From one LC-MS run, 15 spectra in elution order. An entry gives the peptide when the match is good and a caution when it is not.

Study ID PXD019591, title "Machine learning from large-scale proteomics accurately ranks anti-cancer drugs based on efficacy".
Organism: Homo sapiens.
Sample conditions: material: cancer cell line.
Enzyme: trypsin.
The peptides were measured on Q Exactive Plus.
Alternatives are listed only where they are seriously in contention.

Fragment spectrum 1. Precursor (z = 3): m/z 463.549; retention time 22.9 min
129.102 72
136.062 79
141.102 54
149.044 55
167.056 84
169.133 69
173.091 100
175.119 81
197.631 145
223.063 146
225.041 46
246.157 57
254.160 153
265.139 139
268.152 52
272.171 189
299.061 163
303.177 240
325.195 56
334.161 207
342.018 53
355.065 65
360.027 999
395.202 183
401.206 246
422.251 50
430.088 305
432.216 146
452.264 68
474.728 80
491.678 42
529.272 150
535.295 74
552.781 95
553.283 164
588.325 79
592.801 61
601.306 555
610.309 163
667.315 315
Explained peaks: y1 +R 175.119, y2 +Q 303.177, y3 +E 432.216, y4 +P 529.272, y4++ 265.139, b3 +APR 325.195, b4 +P 422.251, y11-H3PO4++ 610.309, b6-H2O 588.325, a2 141.102
ID: APRPPSSS(ph)PEQR
Est. probability: 0.70
Runners-up: APRPPSS(ph)SPEQR 0.15; APRPPS(ph)SSPEQR 0.10
Positional isomers that this scan does not fully resolve.

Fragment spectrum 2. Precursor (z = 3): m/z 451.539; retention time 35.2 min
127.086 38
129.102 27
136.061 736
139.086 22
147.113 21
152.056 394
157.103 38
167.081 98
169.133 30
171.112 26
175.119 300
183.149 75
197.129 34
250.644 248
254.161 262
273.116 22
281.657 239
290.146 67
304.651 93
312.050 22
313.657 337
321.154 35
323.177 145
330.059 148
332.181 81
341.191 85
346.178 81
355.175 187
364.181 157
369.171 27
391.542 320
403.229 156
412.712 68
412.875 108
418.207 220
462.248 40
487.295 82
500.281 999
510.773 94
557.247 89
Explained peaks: y1 +R 175.119, y2 +D 290.146, y3 +L 403.229, y4 +P 500.281, y4++ 250.644, b2 +RP 254.161, b3 +S 341.191, y2-NH3 273.116, b5-H3PO4 557.247
ID: RPSM(ox)S(ph)PTPLDR
Est. probability: 0.80
Runners-up: RPSM(ox)SPT(ph)PLDR 0.20
Positional isomers that this scan does not fully resolve.

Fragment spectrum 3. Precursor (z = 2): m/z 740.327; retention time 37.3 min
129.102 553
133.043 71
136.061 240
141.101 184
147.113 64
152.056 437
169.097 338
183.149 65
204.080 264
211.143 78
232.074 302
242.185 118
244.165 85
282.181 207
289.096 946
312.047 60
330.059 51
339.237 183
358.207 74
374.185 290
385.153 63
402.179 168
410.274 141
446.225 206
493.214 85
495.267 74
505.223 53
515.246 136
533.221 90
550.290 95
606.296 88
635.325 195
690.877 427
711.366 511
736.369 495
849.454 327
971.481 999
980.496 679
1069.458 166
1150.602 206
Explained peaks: y1 +K 147.113, y2 +P 244.165, y3 +N 358.207, y4 +H 495.267, b2 +C(cam)A 232.074, b3 +G 289.096, b4 +I 402.179, b5 +M 533.221, y1-H2O 129.102, y6-H3PO4 635.325, y7-H3PO4 736.369, y8-H3PO4 849.454, y9-H3PO4 980.496, y11-H3PO4 1150.602, a1 133.043, a2 204.080, a4 374.185, a5 505.223
ID: C(cam)AGIMITAS(ph)HNPK
Est. probability: 0.95
Runners-up: C(cam)AGIMIT(ph)ASHNPK 0.05
Positional isomers that this scan does not fully resolve.
PTMs: carbamidomethylation on C1 and phosphorylation on S9
Explained intensity: 50%
Stretches of unproven order: C1-A2, I6-S9

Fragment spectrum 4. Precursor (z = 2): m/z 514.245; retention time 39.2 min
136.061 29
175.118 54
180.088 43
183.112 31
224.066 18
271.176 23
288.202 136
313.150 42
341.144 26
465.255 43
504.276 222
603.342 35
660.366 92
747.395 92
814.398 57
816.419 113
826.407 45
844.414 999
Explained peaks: y1 +R 175.118, y2 +I 288.202, y4 +SE 504.276, y5 +V 603.342, y6 +G 660.366, y7 +S 747.395, y2-NH3 271.176, y8-H3PO4 816.419, b2-H3PO4 183.112, precursor-H3PO4++ 465.255
ID: LS(ph)SGVSEIR
Est. probability: 0.98
PTMs: phosphorylation on S2
Explained intensity: 40%
Stretches of unproven order: L1-S2, S6-E7

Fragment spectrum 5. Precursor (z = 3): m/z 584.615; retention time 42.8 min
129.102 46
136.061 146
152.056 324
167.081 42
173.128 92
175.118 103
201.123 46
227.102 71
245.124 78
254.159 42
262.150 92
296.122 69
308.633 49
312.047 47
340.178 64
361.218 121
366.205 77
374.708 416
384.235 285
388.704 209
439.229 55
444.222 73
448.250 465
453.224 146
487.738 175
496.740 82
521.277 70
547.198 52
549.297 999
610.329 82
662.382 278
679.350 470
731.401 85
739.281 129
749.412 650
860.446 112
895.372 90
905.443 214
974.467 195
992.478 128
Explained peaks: y1 +R 175.118, y2 +S 262.150, y3 +V 361.218, y4 +S 448.250, y5 +T 549.297, y6 +L 662.382, y7 +S 749.412, b4 384.235, b6 +PE 610.329, y2-NH3 245.124, y7-H2O 731.401, y7-H2O++ 366.205, y8-H2O 860.446, b7-H3PO4 679.350, b7-H3PO4++ 340.178, b8-H3PO4++ 388.704, b9-H3PO4 905.443, b9-H3PO4++ 453.224, b10-H3PO4 992.478, b10-H3PO4++ 496.740, int SL-CO 173.128, int SL 201.123, int PE 227.102, int RP 254.159
ID: GGLRPES(ph)PESLTSVSR
Est. probability: 0.99
PTMs: phosphorylation on S7
Explained intensity: 72%
Stretches of unproven order: G1-R4, P5-E6, S7-E9

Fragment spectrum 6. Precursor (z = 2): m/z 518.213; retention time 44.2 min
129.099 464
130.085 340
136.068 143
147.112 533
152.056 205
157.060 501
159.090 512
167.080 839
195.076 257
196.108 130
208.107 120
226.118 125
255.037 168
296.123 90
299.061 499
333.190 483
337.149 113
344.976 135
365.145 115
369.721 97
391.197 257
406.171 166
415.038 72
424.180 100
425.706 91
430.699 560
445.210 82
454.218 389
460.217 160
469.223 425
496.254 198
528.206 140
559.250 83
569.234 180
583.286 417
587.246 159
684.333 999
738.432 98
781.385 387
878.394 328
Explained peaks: y1 +K 147.112, y2 +W 333.190, y3 +Y 496.254, y4 +S 583.286, y5 +T 684.333, y6 +P 781.385, y6++ 391.197, b2 +SS(ph) 255.037, y1-NH3 130.085, y7-H3PO4++ 425.706, b2-H3PO4 157.060, precursor-H3PO4++ 469.223, Imm-W 159.090
ID: SS(ph)PTSYWK
Est. probability: 0.90
Runners-up: S(ph)SPTSYWK 0.05
Positional isomers that this scan does not fully resolve.
PTMs: phosphorylation on S2
Explained intensity: 48%
Stretches of unproven order: S1-S2

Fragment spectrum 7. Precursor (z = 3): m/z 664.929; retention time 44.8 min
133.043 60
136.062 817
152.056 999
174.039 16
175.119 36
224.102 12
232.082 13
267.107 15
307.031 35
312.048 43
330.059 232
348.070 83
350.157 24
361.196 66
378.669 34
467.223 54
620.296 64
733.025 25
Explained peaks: y1 +R 175.119, y2 +W 361.196, y4 +C(cam)V 620.296, b2 +HE 267.107, b4 +SI 467.223, Imm-C(cam) 133.043
ID: HESIYC(cam)GGGSS(ph)SAC(cam)VWR
Est. probability: 0.30
Runners-up: HESIYC(cam)GGGS(ph)SSAC(cam)VWR 0.25; HESIYC(cam)GGGSSS(ph)AC(cam)VWR 0.20; HESIY(ph)C(cam)GGGSSSAC(cam)VWR 0.10
Positional isomers that this scan does not fully resolve.

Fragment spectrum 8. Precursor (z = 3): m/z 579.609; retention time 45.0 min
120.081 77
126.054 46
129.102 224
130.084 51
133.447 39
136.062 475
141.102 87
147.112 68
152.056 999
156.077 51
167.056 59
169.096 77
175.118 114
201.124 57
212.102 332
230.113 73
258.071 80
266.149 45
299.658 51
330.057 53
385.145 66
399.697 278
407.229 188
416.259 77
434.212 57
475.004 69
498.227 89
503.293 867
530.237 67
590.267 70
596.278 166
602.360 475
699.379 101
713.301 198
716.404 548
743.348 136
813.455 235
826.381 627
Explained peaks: y1 +R 175.118, y3 +QL 416.259, y4 +S 503.293, y5 +V 602.360, y6 +N 716.404, y7 +P 813.455, y7++ 407.229, b2 +TQ 230.113, b4 +YH 530.237, y6-NH3 699.379, b2-H2O 212.102, b7-H3PO4 713.301, b8-H3PO4 826.381
ID: TQYHGGS(ph)LPNVSQLR
Est. probability: 0.90
Runners-up: T(ph)QYHGGSLPNVSQLR 0.05
Positional isomers that this scan does not fully resolve.
PTMs: phosphorylation on S7
Explained intensity: 53%
Stretches of unproven order: T1-Q2, Y3-H4, G5-L8, Q13-L14

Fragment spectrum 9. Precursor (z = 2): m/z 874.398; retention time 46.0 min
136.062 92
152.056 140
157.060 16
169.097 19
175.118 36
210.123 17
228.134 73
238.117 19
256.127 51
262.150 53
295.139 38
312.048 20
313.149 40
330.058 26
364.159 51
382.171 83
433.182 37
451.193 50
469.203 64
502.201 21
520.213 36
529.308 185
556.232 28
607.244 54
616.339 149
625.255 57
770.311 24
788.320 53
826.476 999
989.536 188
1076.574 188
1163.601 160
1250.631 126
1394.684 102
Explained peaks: y1 +R 175.118, y2 +S 262.150, y5 +PAV 529.308, y6 +S 616.339, y8 +PI 826.476, y9 +Y 989.536, y10 +S 1076.574, y11 +S 1163.601, y12 +S 1250.631, y14 +GS 1394.684, b2-H3PO4 157.060, b3-H3PO4 256.127, b4-H3PO4 313.149, int PA 169.097
ID: SS(ph)VGSSSSYPISPAVSR
Est. probability: 0.65
Runners-up: S(ph)SVGSSSSYPISPAVSR 0.35
Positional isomers that this scan does not fully resolve.

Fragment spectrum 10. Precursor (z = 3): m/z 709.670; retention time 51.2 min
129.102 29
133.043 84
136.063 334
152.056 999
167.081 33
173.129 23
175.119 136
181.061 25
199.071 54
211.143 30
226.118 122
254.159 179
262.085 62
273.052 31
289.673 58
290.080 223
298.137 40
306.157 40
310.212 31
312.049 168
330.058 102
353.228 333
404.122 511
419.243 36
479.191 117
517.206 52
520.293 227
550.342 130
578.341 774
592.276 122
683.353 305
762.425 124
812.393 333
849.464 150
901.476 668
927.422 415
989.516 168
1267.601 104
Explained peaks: y1 +R 175.119, y2 +M 306.157, y3 +L 419.243, y4 +T 520.293, y5 +Y 683.353, y6 +E 812.393, y7 +D 927.422, b2 +RP 254.159, b3 +V 353.228, b5 +PQ 578.341, b5++ 289.673, b7 +PS 762.425, b8 +S 849.464, y11-H3PO4 1267.601, b10-H3PO4 989.516, b11-NH3++ 592.276, a5 550.342, int PQ 226.118
ID: RPVPQPSSAS(ph)LDEYTLMR
Est. probability: 0.80
Runners-up: RPVPQPSS(ph)ASLDEYTLMR 0.20
Positional isomers that this scan does not fully resolve.

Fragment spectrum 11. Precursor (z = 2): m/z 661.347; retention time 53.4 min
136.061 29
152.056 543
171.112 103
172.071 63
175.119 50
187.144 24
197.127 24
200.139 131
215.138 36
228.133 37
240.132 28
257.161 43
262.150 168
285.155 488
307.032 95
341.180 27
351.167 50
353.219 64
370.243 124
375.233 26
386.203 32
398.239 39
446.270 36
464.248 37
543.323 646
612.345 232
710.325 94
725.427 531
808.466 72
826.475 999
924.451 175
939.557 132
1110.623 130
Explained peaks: y1 +R 175.119, y2 +S 262.150, y3 +I 375.233, y4 +A 446.270, y5 +P 543.323, y6 +S(ph) 710.325, y8 +TL 924.451, b2 +IG 171.112, b3 +N 285.155, b4 +I 398.239, y6-H3PO4 612.345, y7-H3PO4 725.427, y8-H3PO4 826.475, y9-H3PO4 939.557, y11-H3PO4 1110.623, a3 257.161, a4 370.243, int GN 172.071, int IT-CO 187.144, int IT-H2O 197.127, int NI-CO 200.139, int IT 215.138, int NI 228.133, int GNIT 386.203
ID: IGNITLS(ph)PAISR
Est. probability: 0.99
PTMs: phosphorylation on S7
Explained intensity: 82%
Stretches of unproven order: I1-G2, T5-L6

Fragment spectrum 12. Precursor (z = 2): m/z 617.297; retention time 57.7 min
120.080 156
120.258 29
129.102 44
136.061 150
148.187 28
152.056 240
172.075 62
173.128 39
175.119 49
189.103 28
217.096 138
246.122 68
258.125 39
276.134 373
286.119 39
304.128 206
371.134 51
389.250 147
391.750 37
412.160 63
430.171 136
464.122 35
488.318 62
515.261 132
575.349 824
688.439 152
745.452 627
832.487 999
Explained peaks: y1 +R 175.119, y3 +LT 389.250, y4 +V 488.318, y5 +S 575.349, y6 +I 688.439, y7 +G 745.452, y8 +S 832.487, b3-H3PO4 304.128, Imm-F 120.080
ID: SS(ph)FSGISVLTR
Est. probability: 0.60
Runners-up: S(ph)SFSGISVLTR 0.35
Positional isomers that this scan does not fully resolve.

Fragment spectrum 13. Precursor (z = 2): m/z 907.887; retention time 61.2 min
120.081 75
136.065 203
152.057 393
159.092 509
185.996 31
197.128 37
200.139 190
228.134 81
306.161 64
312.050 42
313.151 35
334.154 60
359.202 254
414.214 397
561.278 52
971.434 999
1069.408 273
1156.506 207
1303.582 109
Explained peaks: y3 +PSR 359.202, y10 1069.408, b2 +NL 228.134, b3 +W 414.214, b4 +F 561.278, y10-H3PO4 971.434, y12-H3PO4 1156.506, y13-H3PO4 1303.582, a2 200.139, int WF-CO 306.161, int WF 334.154, Imm-F 120.081, Imm-W 159.092
ID: NLWFANPGGSNS(ph)MPSR
Est. probability: 0.50
Runners-up: NLWFANPGGS(ph)NSMPSR 0.40
Positional isomers that this scan does not fully resolve.

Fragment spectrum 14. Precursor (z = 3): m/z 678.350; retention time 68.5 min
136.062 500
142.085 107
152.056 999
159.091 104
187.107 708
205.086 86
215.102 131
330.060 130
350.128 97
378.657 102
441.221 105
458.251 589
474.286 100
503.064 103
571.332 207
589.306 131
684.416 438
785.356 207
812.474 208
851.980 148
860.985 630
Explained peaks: y3 +PWR 458.251, y4 +L 571.332, y5 +L 684.416, y6 +Q 812.474, b2 +DV 215.102, b5 +FAR 589.306, y3-NH3 441.221, y15-H3PO4++ 860.985, a2 187.107, Imm-W 159.091
ID: DVFARPAS(ph)PSLQLLPWR
Est. probability: 0.80
Runners-up: DVFARPASPS(ph)LQLLPWR 0.05
Positional isomers that this scan does not fully resolve.

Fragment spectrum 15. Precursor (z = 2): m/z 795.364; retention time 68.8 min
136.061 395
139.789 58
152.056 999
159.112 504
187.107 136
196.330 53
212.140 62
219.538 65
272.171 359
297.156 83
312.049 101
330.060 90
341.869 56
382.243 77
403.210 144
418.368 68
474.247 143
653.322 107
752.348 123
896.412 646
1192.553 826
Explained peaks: y2 +PR 272.171, y3 +M 403.210, y4 +A 474.247, y6 +FM 752.348, y8 +GS 896.412, b2 +SV 187.107, y12-H3PO4 1192.553, y13-H3PO4++ 653.322, a2 159.112
ID: SVIGGS(ph)LGSFMAMPR
Est. probability: 0.99
PTMs: phosphorylation on S6
Explained intensity: 59%
Stretches of unproven order: S1-V2, I3-L7, G8-S9, F10-M11, P14-R15